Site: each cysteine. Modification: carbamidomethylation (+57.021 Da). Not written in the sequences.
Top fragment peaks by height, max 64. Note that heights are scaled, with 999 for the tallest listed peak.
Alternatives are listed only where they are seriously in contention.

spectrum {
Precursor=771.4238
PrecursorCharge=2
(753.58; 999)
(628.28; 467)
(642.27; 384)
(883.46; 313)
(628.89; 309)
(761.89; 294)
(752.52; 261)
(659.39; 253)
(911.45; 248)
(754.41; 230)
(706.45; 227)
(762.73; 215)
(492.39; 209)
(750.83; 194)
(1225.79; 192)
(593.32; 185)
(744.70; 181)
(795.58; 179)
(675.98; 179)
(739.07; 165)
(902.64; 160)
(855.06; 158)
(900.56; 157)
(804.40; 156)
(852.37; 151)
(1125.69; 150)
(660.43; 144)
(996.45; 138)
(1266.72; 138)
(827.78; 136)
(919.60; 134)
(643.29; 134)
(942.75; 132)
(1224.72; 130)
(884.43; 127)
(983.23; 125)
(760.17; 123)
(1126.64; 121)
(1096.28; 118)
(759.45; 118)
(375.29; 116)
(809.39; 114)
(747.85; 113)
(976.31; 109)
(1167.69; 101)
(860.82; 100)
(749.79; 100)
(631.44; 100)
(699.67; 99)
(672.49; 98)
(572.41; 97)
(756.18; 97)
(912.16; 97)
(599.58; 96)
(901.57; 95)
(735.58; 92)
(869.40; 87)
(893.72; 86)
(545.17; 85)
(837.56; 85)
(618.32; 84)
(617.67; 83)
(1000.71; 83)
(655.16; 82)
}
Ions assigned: y3 = 375.29, y5 = 545.17, y6 = 642.27, y8 = 883.46, y9 = 996.45, y10 = 1125.69, y11 = 1224.72, b5 = 659.39, b7 = 900.56, b10 = 1167.69, b11 = 1266.72, y6 13C = 643.29, b5 13C = 660.43, y8 13C = 884.43, b7 13C = 901.57, y10 13C = 1126.64
Proposed sequence: MWVELIQPVAVEK
Match probability: 99%
Modifications: none
Theoretical neutral mass: 1540.8323 Da
Share of listed intensity explained: 24%
Bonds covered: 8 of 12
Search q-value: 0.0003
Protein: Elongation factor Tu (KP509_29G042900, A0A8T2R8Q2)
Location: 443-455
Taxon: Ceratopteris richardii

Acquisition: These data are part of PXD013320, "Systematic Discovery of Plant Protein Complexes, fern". Biological source: Ceratopteris richardii. Proteolysis: trypsin. Recorded on Orbitrap Fusion. Expect fragment mass errors of up to 0.5 m/z.